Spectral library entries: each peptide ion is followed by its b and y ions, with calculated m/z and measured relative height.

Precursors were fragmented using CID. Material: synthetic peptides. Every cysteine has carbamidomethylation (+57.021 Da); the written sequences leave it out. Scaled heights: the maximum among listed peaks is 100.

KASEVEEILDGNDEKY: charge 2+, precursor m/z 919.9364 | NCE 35
287.171 2 b3
310.176 8 y2
416.214 9 b4
439.219 14 y3
477.214 1 y8^2
500.271 1 b9^2
515.282 14 b5
554.246 6 y4
586.296 1 b11^2
598.278 1 y10^2
643.317 1 b12^2
644.325 17 b6
668.289 4 y5
700.831 2 b13^2
712.333 1 y12^2
725.310 92 y6
765.352 3 b14^2
773.368 28 b7
820.370 7 y14^2
829.399 12 b15^2
840.337 47 y7
886.452 66 b8
953.421 49 y8
999.536 52 b9
1066.505 26 y9
1114.563 100 b10
1171.584 4 b11
1195.548 22 y10
1285.627 10 b12
1324.590 25 y11
1400.654 45 b13
1423.659 13 y12
1529.697 37 b14
1552.701 3 y13
1639.733 12 y14
1657.792 1 b15
1710.771 10 y15

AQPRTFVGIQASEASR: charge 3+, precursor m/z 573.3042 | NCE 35
167.098 1 y3^2
175.119 2 y1
200.103 8 b2
227.132 1 b4^2
262.151 6 y2
275.135 1 y5^2
297.156 1 b3
310.654 1 y6^2
333.188 8 y3
351.190 1 b6^2
374.683 8 y7^2
400.724 3 b7^2
429.235 3 b8^2
431.225 5 y8^2
453.257 1 b4
459.736 9 y9^2
462.231 12 y4
485.777 29 b9^2
509.270 3 y10^2
549.263 72 y5
549.806 72 b10^2
554.305 16 b5
582.804 1 y11^2
585.325 43 b11^2
620.300 40 y6
628.841 14 b12^2
633.328 1 y12^2
693.362 12 b13^2
701.373 2 b6
711.378 1 y13^2
728.881 15 b14^2
748.358 28 y7
759.905 100 y14^2
772.397 7 b15^2
800.441 10 b7
823.934 1 y15^2
857.463 8 b8
861.442 1 y8
918.464 5 y9
970.547 11 b9
1017.532 3 y10
1098.605 1 b10
1169.643 1 b11
1256.675 1 b12

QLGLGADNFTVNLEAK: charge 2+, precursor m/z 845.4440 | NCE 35
242.150 1 b2
299.171 7 b3
347.193 11 y3
412.255 9 b4
460.277 14 y4
461.256 3 y8^2
469.277 3 b5
540.314 5 b6
574.320 74 y5
611.309 1 y11^2
639.820 6 y12^2
655.341 11 b7
673.388 27 y6
696.362 16 y13^2
724.873 64 y14^2
769.384 3 b8
774.436 61 y7
781.415 12 y15^2
916.452 4 b9
921.504 30 y8
1017.500 4 b10
1035.547 43 y9
1116.568 14 b11
1150.574 71 y10
1221.611 33 y11
1230.611 4 b12
1278.632 100 y12
1343.695 5 b13
1391.717 9 y13
1448.738 31 y14
1472.738 8 b14
1543.775 4 b15
1561.822 1 y15

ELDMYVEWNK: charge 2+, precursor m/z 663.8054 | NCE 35
243.134 5 b2
261.156 9 y2
338.177 1 y5^2
358.161 7 b3
419.708 1 y6^2
447.235 33 y3
485.229 4 y7^2
489.201 4 b4
542.742 5 y8^2
576.278 100 y4
599.284 2 y9^2
652.265 16 b5
675.346 77 y5
751.333 21 b6
838.409 74 y6
880.376 12 b7
969.450 15 y7
1066.455 8 b8
1084.477 33 y8
1180.498 6 b9
1197.561 1 y9

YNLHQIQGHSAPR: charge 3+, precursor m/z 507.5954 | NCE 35
172.108 1 y3^2
175.119 1 y1
272.172 4 y2
278.114 30 b2
284.154 8 y5^2
312.664 6 y6^2
328.661 1 b5^2
343.209 7 y3
376.694 4 y7^2
385.203 1 b6^2
391.198 5 b3
430.241 31 y4
433.236 12 y8^2
449.233 3 b7^2
477.743 1 b8^2
497.265 23 y9^2
528.257 7 b4
546.273 11 b9^2
565.794 100 y10^2
567.300 9 y5
589.789 6 b10^2
622.336 59 y11^2
624.321 17 y6
625.307 6 b11^2
656.315 5 b5
673.834 1 b12^2
679.358 11 y12^2
752.380 7 y7
769.399 4 b6
865.464 6 y8
897.458 4 b7
954.479 3 b8
993.522 3 y9
1091.538 1 b9
1130.581 1 y10
1249.607 1 b11

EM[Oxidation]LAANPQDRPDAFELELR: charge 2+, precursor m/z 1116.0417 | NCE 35
390.169 1 b3
417.246 1 y3
461.206 1 b4
530.330 14 y4
532.244 2 b5
545.282 1 y9^2
620.293 1 b11^2
623.333 13 y10^2
646.286 4 b6
659.372 2 y5
743.339 1 b7
786.859 1 b14^2
793.402 12 y13^2
806.441 3 y6
850.424 4 y14^2
851.380 1 b15^2
871.398 2 b8
877.478 100 y7
885.942 1 y15^2
921.461 2 y16^2
986.425 11 b9
992.505 4 y8
1028.986 2 b18^2
1089.557 20 y9
1142.526 3 b10
1239.579 1 b11
1245.659 89 y10
1354.606 35 b12
1360.686 1 y11
1425.643 1 b13
1488.744 1 y12
1572.711 1 b14
1585.797 1 y13
1699.840 1 y14
1701.754 4 b15
1770.877 1 y15
1814.838 1 b16
1943.880 6 b17

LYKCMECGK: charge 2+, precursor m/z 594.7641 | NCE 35
204.134 2 y2
247.107 1 y4^2
277.155 6 b2
312.628 1 y5^2
364.165 20 y3
392.643 1 y6^2
405.250 3 b3
456.690 96 y7^2
493.201 9 b7^2
493.208 9 y4
521.711 1 b8^2
538.222 52 y8^2
565.280 12 b4
624.248 20 y5
696.321 4 b5
784.279 100 y6
825.363 13 b6
912.374 54 y7
985.394 4 b7
1042.416 3 b8
1075.437 3 y8

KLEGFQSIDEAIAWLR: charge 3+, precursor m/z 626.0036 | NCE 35
175.119 1 y1
186.118 1 b3^2
242.186 1 b2
273.163 1 y4^2
288.163 14 b5^2
288.203 14 y2
329.705 4 y5^2
352.192 1 b6^2
365.224 2 y6^2
371.229 3 b3
395.708 3 b7^2
428.250 4 b4
452.250 4 b8^2
474.282 89 y3
487.259 4 y8^2
509.764 7 b9^2
545.319 100 y4
574.285 15 b10^2
575.319 20 b5
587.317 7 y10^2
609.804 48 b11^2
651.346 2 y11^2
658.404 43 y5
666.346 60 b12^2
701.864 94 b13^2
703.377 14 b6
729.441 15 y6
753.391 4 y13^2
790.409 5 b7
794.904 29 b14^2
817.912 8 y14^2
851.446 47 b15^2
858.483 5 y7
874.454 2 y15^2
903.493 6 b8
973.510 14 y8
1018.520 3 b9
1086.594 1 y9
1147.563 2 b10
1173.626 1 y10
1218.600 10 b11
1331.684 1 b12
1402.721 1 b13

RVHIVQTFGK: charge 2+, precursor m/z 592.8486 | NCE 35
204.134 37 y2
256.177 6 b2
303.198 6 b5^2
340.192 1 y6^2
351.203 48 y3
367.227 31 b6^2
393.236 23 b3
417.751 27 b7^2
452.250 59 y4
465.264 13 y8^2
491.285 15 b8^2
506.320 70 b4
514.798 8 y9^2
519.796 25 b9^2
580.309 43 y5
605.388 80 b5
679.377 57 y6
733.447 89 b6
792.461 24 y7
834.494 46 b7
929.520 20 y8
981.563 100 b8
1028.589 12 y9
1038.584 55 b9

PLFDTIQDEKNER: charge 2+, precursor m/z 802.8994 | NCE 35
304.162 4 y2
358.213 14 b3
418.204 14 y3
473.239 30 b4
516.259 3 y8^2
546.299 30 y4
566.783 22 y9^2
574.287 15 b5
594.301 1 b10^2
624.297 9 y10^2
651.322 4 b11^2
675.342 42 y5
687.371 14 b6
697.831 100 y11^2
754.373 24 y12^2
790.369 42 y6
815.430 5 b7
918.428 72 y7
930.457 23 b8
1031.512 43 y8
1059.499 7 b9
1132.559 54 y9
1187.594 6 b10
1247.586 26 y10
1301.637 3 b11
1394.655 13 y11
1430.680 15 b12
1507.739 1 y12

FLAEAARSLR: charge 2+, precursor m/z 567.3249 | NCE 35
175.119 47 y1
261.160 53 b2
288.203 10 y2
301.690 13 y5^2
332.197 20 b3
337.209 97 y6^2
375.235 34 y3
380.211 2 b7^2
401.730 16 y7^2
437.249 50 y8^2
461.239 30 b4
480.269 14 b9^2
493.791 82 y9^2
531.336 34 y4
532.277 31 b5
602.373 13 y5
603.314 11 b6
673.410 31 y6
759.415 34 b7
802.453 16 y7
846.447 17 b8
873.490 33 y8
959.531 100 b9
986.574 25 y9

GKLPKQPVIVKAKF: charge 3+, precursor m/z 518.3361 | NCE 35
166.086 7 y1
183.113 1 y3^2
186.124 16 b2
247.160 1 y4^2
294.181 2 y2
299.208 21 b3
326.711 5 b6^2
353.237 8 y6^2
365.218 2 y3
375.237 5 b7^2
396.261 5 b4
402.771 6 y7^2
424.771 32 b8^2
451.297 33 y8^2
481.313 27 b9^2
493.313 12 y4
524.355 5 b5
530.847 4 b10^2
579.374 8 y10^2
592.382 30 y5
594.895 1 b11^2
627.900 100 y11^2
630.414 6 b12^2
652.414 10 b6
684.442 97 y12^2
694.461 45 b13^2
705.466 51 y6
804.534 3 y7
848.535 5 b8
901.587 14 y8
961.619 3 b9
1029.646 2 y9
1060.688 1 b10